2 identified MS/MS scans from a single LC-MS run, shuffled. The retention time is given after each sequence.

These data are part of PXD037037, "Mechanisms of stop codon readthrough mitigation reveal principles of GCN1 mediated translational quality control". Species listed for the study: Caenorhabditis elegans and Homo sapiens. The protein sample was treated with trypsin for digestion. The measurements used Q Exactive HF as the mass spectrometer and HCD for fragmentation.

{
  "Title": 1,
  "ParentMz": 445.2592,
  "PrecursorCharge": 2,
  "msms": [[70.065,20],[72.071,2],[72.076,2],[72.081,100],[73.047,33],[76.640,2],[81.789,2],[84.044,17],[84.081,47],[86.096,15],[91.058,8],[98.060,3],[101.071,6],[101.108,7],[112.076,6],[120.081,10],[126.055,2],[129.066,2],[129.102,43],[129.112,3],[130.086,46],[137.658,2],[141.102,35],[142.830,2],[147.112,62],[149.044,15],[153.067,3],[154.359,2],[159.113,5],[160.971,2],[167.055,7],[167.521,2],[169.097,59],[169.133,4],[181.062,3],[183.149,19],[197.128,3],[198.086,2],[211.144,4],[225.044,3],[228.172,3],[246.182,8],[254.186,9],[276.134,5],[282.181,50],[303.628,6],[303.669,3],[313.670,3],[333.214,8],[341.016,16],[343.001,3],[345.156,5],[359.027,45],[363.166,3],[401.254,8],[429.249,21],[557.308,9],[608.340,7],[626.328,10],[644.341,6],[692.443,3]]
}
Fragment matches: 147.112 = y1; 246.182 = y2; 333.214 = y3; 608.340 = y5; 169.097 = b2; 282.181 = b3; 429.249 = b4; 557.308 = b5; 644.341 = b6; 129.102 = y1-H2O; 130.086 = y1-NH3; 228.172 = y2-H2O; 626.328 = b6-H2O; 141.102 = a2; 254.186 = a3; 401.254 = a4; 276.134 = int. FQ; 345.156 = int. FQS-H2O; 363.166 = int. FQS; 70.065 = imm P; 72.081 = imm V; 84.044 = imm Q-NH3; 84.081 = imm K-NH3; 86.096 = imm L/I; 101.071 = imm Q; 101.108 = imm K; 120.081 = imm F
Candidate sequences:
#1 PALFQSVK: secure
Retention time: 58.0 min

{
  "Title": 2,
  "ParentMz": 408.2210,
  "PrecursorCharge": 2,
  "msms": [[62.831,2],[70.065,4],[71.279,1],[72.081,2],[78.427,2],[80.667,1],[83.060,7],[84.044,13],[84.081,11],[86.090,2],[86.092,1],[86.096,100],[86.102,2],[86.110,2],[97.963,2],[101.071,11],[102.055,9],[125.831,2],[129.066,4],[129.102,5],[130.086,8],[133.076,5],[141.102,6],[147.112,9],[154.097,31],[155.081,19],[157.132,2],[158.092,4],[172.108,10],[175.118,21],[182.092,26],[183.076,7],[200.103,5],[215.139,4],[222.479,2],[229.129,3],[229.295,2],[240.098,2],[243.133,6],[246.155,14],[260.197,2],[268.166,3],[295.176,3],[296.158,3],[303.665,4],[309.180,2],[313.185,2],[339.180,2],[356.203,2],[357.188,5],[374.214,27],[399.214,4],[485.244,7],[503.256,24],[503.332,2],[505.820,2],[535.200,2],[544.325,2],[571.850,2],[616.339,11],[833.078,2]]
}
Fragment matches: 175.118 = y1; 246.155 = y2; 374.214 = y3; 503.256 = y4; 616.339 = y5; 200.103 = b2; 313.185 = b3; 158.092 = y1-NH3; 229.129 = y2-NH3; 356.203 = y3-H2O; 357.188 = y3-NH3; 485.244 = y4-H2O; 182.092 = b2-H2O; 183.076 = b2-NH3; 295.176 = b3-H2O; 296.158 = b3-NH3; 101.071 = a1; 172.108 = a2; 399.214 = prec-H2O++; 215.139 = int. LE-CO; 243.133 = int. LE; 84.044 = imm E-H2O; 86.096 = imm L/I; 102.055 = imm E
Candidate sequences:
#1 QALEQAR: secure
Retention time: 10.0 min